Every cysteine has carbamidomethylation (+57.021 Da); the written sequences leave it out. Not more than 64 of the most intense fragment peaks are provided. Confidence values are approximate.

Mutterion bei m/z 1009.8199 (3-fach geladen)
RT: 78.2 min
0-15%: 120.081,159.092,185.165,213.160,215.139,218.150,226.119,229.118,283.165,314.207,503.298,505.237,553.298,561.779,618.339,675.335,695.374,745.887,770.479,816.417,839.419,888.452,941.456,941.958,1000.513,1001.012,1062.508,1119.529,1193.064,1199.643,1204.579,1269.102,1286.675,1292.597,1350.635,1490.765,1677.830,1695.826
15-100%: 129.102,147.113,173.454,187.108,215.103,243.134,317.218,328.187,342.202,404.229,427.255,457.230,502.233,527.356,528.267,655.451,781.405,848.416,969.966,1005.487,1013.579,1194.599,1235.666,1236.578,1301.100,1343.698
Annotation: {"120.08": "immonium F", "129.10": "y1-H2O+", "147.11": "y1+", "159.09": "immonium W", "185.17": "internal VL-CO", "187.11": "a2+", "213.16": "internal VL", "215.10": "b2+", "218.15": "y2+", "226.12": "internal PQ", "229.12": "internal VE", "328.19": "b3+", "342.20": "internal LVE", "404.23": "y3+", "427.26": "b4+", "502.23": "internal PM(ox)EK", "503.30": "y4+", "781.41": "y6+", "816.42": "y14-CH4SO++", "848.42": "y14++", "941.46": "y15++", "941.96": "y15++ isotope", "969.97": "y16++", "1005.49": "y17++", "1062.51": "y18++", "1119.53": "y19++", "1193.06": "y20++", "1194.60": "y10+", "1204.58": "y21-CH4SO++", "1236.58": "y21++", "1269.10": "y22-CH4SO++", "1292.60": "y22-NH3++", "1301.10": "y22++", "1350.64": "y23++", "1695.83": "y14+"}
Peptide: DVLVESFNNAGWPM(ox)EKPQSTMFVWAK
Probability: 0.99
Lower-ranked matches: none
Modified residues: oxidation on M14
Elemental formula: C138H203N33O40S2
Precursor mass error: +2.4 ppm
Explained intensity: 60%
Bond coverage: 17 of 25
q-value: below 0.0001
From protein: Aspartate aminotransferase (SMUL_0229, A0AA86AIW2)
Protein's organism: Sulfurospirillum multivorans
Precursor neutral mass: 3026.438 Da
Residues the ladder does not order: D1-V2, P13-K16, P17-T20, M21-F22

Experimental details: The study's record names Sulfurospirillum multivorans and Sulfurospirillum cavolei NBRC 109482. Sample conditions: material: cells; extract: crude extract, short SDS gel cleanup. The protease used was trypsin. For these measurements the instrument was Orbitrap Fusion and fragmentation was done by HCD.